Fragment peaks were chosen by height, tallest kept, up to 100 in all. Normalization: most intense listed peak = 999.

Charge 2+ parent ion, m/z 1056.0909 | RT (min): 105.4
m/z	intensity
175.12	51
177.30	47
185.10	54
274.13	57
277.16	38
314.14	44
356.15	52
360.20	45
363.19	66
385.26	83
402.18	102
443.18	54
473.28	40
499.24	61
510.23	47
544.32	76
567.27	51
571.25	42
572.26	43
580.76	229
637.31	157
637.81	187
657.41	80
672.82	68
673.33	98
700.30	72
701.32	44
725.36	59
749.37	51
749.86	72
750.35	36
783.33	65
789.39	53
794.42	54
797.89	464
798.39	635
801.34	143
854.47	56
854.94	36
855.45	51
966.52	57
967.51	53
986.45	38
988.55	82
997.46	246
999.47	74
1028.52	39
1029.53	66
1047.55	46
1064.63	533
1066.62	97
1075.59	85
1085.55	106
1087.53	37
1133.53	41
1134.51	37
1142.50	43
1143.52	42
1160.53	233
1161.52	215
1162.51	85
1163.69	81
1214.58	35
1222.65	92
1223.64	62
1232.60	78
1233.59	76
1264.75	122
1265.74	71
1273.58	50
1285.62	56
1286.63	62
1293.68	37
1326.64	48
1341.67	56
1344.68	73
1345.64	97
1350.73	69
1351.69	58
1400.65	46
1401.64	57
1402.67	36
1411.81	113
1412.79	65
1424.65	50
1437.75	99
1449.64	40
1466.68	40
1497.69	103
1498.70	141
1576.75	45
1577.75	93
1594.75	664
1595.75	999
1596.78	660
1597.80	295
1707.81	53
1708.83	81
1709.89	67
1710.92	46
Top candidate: LC(cam)QIGQFTVPLGGQQVPLR (confidence 90%)
Modified residues: carbamidomethylation on C2
Chemical formula: C94H155N27O26S
Precursor error: +14.9 ppm
Bonds covered: 8 of 18
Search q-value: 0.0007
Protein: Interferon-induced 35 kDa protein (IFI35, P80217)
Position in protein: 192-210
Protein's organism: Homo sapiens
Matched peaks: 175.12 (y1); 385.26 (y3); 1064.63 (y10); 1163.69 (y11); 1264.75 (y12); 1411.81 (y13); 274.13 (b2); 402.18 (b3); 1047.55 (b9); 1029.53 (b9-H2O); 1709.89 (b16-NH3)
Another precursor seems to contribute: SPEEGAETPVYLALLPPDAEGPHGQFVSEK (3+, m/z 1055.54): 363.19 (y3); 794.42 (y7); 1028.52 (y9); 1085.55 (y10); 1214.58 (y11); 1285.62 (y12); 1400.65 (y13)

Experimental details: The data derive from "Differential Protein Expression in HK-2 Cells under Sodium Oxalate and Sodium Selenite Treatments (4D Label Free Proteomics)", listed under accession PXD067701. Source organism: Homo sapiens. Sample conditions: strain: HK-2; material: cells. Digestion of the proteins employed trypsin. The mass spectrometer used was Q Exactive, with HCD as the fragmentation method.